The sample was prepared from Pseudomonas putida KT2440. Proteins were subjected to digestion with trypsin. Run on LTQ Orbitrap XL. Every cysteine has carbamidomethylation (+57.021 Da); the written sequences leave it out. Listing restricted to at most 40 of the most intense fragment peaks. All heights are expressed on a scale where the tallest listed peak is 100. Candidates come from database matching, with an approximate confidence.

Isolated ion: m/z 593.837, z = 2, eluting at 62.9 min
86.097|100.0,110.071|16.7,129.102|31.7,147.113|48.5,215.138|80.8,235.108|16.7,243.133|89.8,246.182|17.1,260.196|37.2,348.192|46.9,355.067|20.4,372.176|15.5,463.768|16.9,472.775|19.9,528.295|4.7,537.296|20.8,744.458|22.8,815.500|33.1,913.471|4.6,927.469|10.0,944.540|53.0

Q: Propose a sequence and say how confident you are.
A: LEEAGAKVELK
Conf.: very strong, 99%

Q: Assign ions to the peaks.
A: 86.10 [immonium L/I] | 129.10 [y1-H2O] | 147.11 [y1] | 215.14 [a2] | 243.13 [b2] | 260.20 [y2] | 372.18 [b3] | 463.77 [y9-H2O^2+] | 472.78 [y9^2+] | 528.30 [y10-H2O^2+] | 537.30 [y10^2+] | 744.46 [y7] | 815.50 [y8] | 927.47 [b9] | 944.54 [y9]

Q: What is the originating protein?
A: Large ribosomal subunit protein bL12 (rplL, P0A157), residues 111 to 121.